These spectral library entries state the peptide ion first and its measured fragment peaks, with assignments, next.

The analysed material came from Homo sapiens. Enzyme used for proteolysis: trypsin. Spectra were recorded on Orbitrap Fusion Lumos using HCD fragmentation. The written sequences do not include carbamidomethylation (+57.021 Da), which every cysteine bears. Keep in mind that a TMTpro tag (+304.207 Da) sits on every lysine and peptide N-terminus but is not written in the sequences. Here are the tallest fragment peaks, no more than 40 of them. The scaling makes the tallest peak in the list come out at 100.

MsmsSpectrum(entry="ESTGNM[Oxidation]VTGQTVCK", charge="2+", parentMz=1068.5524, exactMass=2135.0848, masses=[178.4028, 178.4094, 199.7849, 230.1694, 233.1795, 305.2136, 406.2606, 434.2569, 451.3192, 521.2899, 611.3502, 622.3389, 710.4193, 793.4001, 811.4662, 876.4364, 921.4907, 922.4987, 929.5197, 929.5872, 975.5046, 996.5446, 1001.5306, 1028.0492, 1037.0508, 1039.5081, 1060.5404, 1076.5580, 1097.5945, 1098.5966, 1141.5533, 1196.6591, 1197.5753, 1197.6660, 1280.6980, 1639.8323, 1821.9808, 1889.8657, 1912.9615, 1916.9674], heights=[24, 82, 3, 9, 5, 3, 4, 11, 14, 5, 27, 5, 12, 9, 12, 6, 4, 6, 4, 4, 5, 13, 6, 8, 100, 5, 4, 4, 11, 12, 6, 4, 4, 7, 4, 4, 9, 9, 6, 5], assignment=["", "", "", "", "", "cleaved tag", "a1+", "b1+", "y1+", "b2+", "y2+", "b3+", "y3+", "b5+", "y4+", "b6-CH4SO+", "", "y5-NH3+", "", "", "b7-CH4SO+", "y6+", "", "", "", "b7+", "", "b8-CH4SO+", "y7+", "y7+ 13C", "", "y8+", "b9+", "", "", "", "", "", "", ""])
Estimated confidence: very strong, 99%

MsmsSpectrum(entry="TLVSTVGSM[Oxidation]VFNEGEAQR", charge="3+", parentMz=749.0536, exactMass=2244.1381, masses=[120.0807, 153.0657, 175.1187, 178.4081, 219.1158, 235.0744, 303.1771, 344.2217, 374.2144, 385.7400, 394.7458, 406.2621, 421.2772, 444.2798, 481.7953, 519.3463, 560.2784, 618.4149, 671.3099, 687.4365, 689.3208, 705.4469, 770.4739, 786.3382, 788.4842, 803.3639, 806.4949, 887.5523, 905.5632, 933.4069, 950.4319, 961.4003, 962.5845, 1031.6061, 1049.5005, 1049.6141, 1132.5380, 1219.5698, 1276.5914, 1340.5891], heights=[6, 7, 17, 81, 8, 7, 6, 9, 25, 19, 21, 14, 6, 23, 9, 56, 42, 49, 7, 24, 22, 27, 7, 8, 47, 53, 50, 15, 21, 10, 100, 7, 22, 13, 46, 9, 13, 8, 34, 12], assignment=["Imm-F", "", "y1+", "", "", "SM[Oxidation] internal", "y2+", "", "y3+", "", "", "b1+", "", "", "", "b2+", "y5+", "b3+", "y6-H2O+", "b4-H2O+", "y6+", "b4+", "", "y7-NH3+", "b5-H2O+", "y7+", "b5+", "b6-H2O+", "b6+", "y8-NH3+", "y8+", "", "b7+", "b8-H2O+", "y9+", "b8+", "y10-CH4SO+", "y11-CH4SO+", "y12-CH4SO+", "y12+"])
Estimated confidence: very strong, 99%

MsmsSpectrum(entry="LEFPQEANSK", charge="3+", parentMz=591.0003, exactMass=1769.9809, masses=[115.0867, 120.0808, 178.4036, 178.4102, 198.1234, 226.1184, 230.1700, 258.1084, 305.2142, 310.1395, 338.1344, 355.1609, 388.2880, 390.3035, 418.2985, 426.1981, 451.3200, 519.3462, 520.3426, 521.7780, 524.7853, 530.7836, 538.3520, 547.3410, 634.3841, 635.3683, 652.3949, 666.4144, 676.3984, 693.4070, 694.4089, 706.4054, 723.4318, 834.4628, 835.4489, 852.4741, 919.5200, 946.4805, 963.5057, 1048.5625], heights=[8, 10, 4, 7, 3, 24, 4, 2, 5, 2, 5, 16, 3, 3, 11, 2, 17, 3, 2, 2, 3, 2, 22, 51, 2, 7, 24, 15, 4, 4, 100, 6, 14, 3, 4, 7, 9, 2, 3, 3], assignment=["", "Imm-F", "", "", "PQ-CO internal", "PQ internal", "", "QE internal", "cleaved tag", "", "", "PQE internal", "", "a1+", "b1+", "PQEA internal", "y1+", "a2+", "y2-H2O+", "", "", "y7-NH3++", "y2+", "b2+", "y3-H2O+", "y3-NH3+", "y3+", "a3+", "b3-H2O+", "", "b3+", "y4-NH3+", "y4+", "y5-H2O+", "y5-NH3+", "y5+", "b5+", "", "y6-NH3+", "b6+"])
Estimated confidence: very strong, 99%

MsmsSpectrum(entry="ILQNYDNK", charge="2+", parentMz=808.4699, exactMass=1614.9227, masses=[178.4045, 178.4112, 198.0758, 230.1700, 233.1801, 305.2144, 311.1600, 388.2880, 390.3039, 394.1971, 418.2988, 451.3202, 508.3419, 531.3830, 565.3633, 607.4097, 659.4415, 678.4472, 680.3902, 773.4844, 799.9559, 843.4532, 912.5588, 936.5482, 957.4961, 1051.5743, 1068.5299, 1085.5546, 1165.6171, 1198.6382, 1311.7250, 1386.7670, 1437.7711, 1443.7856, 1453.8020, 1454.7955, 1455.7933, 1458.8033, 1459.8070, 1460.8109], heights=[44, 22, 28, 31, 13, 42, 16, 16, 42, 15, 100, 31, 21, 46, 66, 13, 34, 15, 29, 24, 26, 24, 22, 17, 44, 44, 12, 28, 14, 61, 12, 14, 15, 14, 12, 49, 57, 32, 42, 54], assignment=["", "", "", "", "", "cleaved tag", "", "", "a1+", "", "b1+", "y1+", "", "b2+", "y2+", "", "b3+", "", "y3+", "b4+", "p-NH3++", "y4+", "", "b5+", "y5+", "b6+", "y6-NH3+", "y6+", "b7+", "y7+", "", "", "", "", "", "", "", "", "", ""])
Estimated confidence: very strong, 99%

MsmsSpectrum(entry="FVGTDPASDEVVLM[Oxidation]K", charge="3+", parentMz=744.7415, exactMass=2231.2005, masses=[178.4039, 178.4106, 230.1699, 245.0765, 299.6809, 305.2140, 332.1086, 353.1452, 356.2231, 371.1558, 451.3199, 452.2827, 461.2536, 478.2638, 496.7719, 500.1982, 513.7820, 534.3568, 551.3513, 570.3248, 598.3551, 608.3726, 647.4409, 651.8560, 662.3224, 709.3693, 709.4191, 711.4391, 746.5098, 810.5076, 824.4468, 992.5356, 1079.5669, 1194.5958, 1256.5986, 1257.5967, 1260.6063, 1261.6086, 1262.6124, 1323.6381], heights=[26, 31, 7, 9, 5, 7, 9, 12, 10, 20, 41, 16, 25, 8, 10, 14, 15, 27, 16, 10, 32, 5, 25, 5, 6, 80, 12, 27, 15, 14, 100, 17, 6, 7, 7, 10, 6, 7, 9, 11], assignment=["", "", "", "DE internal", "y2++", "cleaved tag", "SDE internal", "", "y3++", "GTDP internal", "y1+", "b1+", "", "", "", "PASDE internal", "", "y2-CH4SO+", "b2+", "", "y2+", "b3+", "y3-CH4SO+", "", "", "", "b4+", "y3+", "y4-CH4SO+", "y4+", "b5+", "b7+", "b8+", "b9+", "", "", "", "", "", "b10+"])
Estimated confidence: very strong, 99%